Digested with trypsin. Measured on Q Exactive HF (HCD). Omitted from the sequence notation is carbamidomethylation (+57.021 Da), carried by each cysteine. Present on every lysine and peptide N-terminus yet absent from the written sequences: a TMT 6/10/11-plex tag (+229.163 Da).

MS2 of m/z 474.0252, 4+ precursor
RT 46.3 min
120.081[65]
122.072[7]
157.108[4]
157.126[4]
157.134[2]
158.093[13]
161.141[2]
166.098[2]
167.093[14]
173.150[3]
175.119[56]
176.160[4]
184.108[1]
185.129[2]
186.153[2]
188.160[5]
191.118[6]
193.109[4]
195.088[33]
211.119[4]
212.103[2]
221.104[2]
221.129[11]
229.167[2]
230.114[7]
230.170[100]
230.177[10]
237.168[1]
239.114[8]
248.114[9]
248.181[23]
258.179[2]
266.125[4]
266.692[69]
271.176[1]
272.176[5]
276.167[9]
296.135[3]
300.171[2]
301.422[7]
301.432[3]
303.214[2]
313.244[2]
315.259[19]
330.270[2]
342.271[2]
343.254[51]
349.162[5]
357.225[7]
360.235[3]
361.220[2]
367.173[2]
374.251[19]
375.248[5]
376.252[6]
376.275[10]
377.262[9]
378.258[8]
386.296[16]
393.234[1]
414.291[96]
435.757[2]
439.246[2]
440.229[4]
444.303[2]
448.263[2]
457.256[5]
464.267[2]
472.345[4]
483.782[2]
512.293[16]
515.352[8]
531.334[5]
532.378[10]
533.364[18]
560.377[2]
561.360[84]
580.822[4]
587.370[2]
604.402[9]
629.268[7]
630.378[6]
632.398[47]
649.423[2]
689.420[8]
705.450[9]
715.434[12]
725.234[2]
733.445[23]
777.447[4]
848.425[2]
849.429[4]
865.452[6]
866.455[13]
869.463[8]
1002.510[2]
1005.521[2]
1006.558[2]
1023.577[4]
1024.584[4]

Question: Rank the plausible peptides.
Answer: LAFATHGATFDKR
Assignment confidence: 0.90
Runners-up: LYHNLQEYAKR (0.05)

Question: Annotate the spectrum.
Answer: {"175.119": "y1", "532.378": "y2", "266.692": "y2^2", "448.263": "y5^2", "483.782": "y6^2", "1023.577": "y7", "512.293": "y7^2", "580.822": "y8^2", "343.254": "b1", "414.291": "b2", "561.360": "b3", "632.398": "b4", "733.445": "b5", "435.757": "b6^2", "464.267": "b7^2", "157.108": "y1-H2O", "158.093": "y1-NH3", "515.352": "y2-NH3", "258.179": "y2-NH3^2", "630.378": "y3-NH3", "777.447": "y4-NH3", "1006.558": "y7-NH3", "715.434": "b5-H2O", "315.259": "a1", "386.296": "a2", "533.364": "a3", "604.402": "a4", "705.450": "a5", "167.093": "HG-CO internal", "195.088": "HG internal", "211.119": "TH-CO internal", "212.103": "GAT-H2O internal", "221.104": "TH-H2O internal", "230.114": "GAT internal", "239.114": "TH internal", "266.125": "HGA internal", "296.135": "THG internal", "367.173": "ATHG internal", "120.081": "immonium F", "230.170": "whole tag", "1024.584": "y7+i"}

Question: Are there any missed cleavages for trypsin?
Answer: The chain stayed uncut after K12, which makes 1.

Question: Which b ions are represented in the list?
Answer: b1, b2, b3, b4, b5, b6 and b7.